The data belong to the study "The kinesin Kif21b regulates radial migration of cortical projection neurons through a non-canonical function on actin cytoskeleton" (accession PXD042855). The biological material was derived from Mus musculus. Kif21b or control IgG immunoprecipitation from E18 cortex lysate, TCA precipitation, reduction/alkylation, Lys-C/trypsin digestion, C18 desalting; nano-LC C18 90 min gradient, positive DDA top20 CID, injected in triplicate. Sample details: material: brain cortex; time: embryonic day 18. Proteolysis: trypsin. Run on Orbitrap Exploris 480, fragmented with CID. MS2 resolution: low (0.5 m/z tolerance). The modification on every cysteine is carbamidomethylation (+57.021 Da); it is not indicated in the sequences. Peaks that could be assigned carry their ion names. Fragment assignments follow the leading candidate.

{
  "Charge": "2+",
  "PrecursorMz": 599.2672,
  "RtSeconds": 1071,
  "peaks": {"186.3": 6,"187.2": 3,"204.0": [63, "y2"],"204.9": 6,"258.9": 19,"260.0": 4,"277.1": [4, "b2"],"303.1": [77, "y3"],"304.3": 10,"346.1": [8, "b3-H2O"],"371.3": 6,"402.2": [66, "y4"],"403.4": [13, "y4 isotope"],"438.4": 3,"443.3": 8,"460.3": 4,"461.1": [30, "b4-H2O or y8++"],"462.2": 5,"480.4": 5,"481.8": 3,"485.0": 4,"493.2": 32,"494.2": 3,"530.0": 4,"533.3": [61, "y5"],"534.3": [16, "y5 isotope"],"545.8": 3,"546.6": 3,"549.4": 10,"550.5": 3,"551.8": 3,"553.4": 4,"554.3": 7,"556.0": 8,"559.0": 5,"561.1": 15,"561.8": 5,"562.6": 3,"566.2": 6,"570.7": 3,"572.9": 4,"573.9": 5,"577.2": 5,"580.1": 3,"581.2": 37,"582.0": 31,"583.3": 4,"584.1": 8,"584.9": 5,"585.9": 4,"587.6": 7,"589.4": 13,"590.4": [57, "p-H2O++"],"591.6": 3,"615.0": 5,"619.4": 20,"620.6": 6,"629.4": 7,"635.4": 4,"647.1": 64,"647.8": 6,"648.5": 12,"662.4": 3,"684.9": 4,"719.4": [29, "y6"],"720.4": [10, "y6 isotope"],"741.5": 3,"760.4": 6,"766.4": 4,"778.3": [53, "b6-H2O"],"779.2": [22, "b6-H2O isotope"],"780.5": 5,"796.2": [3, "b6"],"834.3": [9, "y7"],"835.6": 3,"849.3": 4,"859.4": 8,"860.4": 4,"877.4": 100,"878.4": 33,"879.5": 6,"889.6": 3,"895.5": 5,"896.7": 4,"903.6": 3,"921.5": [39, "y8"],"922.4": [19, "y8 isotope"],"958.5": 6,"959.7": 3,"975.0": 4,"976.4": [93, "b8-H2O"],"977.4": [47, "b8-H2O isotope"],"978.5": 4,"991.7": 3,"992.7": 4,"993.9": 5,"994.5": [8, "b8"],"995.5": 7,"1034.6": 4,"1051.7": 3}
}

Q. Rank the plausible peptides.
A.
  EM(+15.99)SDWMVVGK - very high, 99%

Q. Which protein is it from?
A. Cap-specific mRNA (nucleoside-2'-O-)-methyltransferase 1 (Cmtr1, Q9DBC3), residues 169 to 178 (other genes whose proteins hold it: 2).

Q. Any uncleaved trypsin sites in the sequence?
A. Zero missed sites.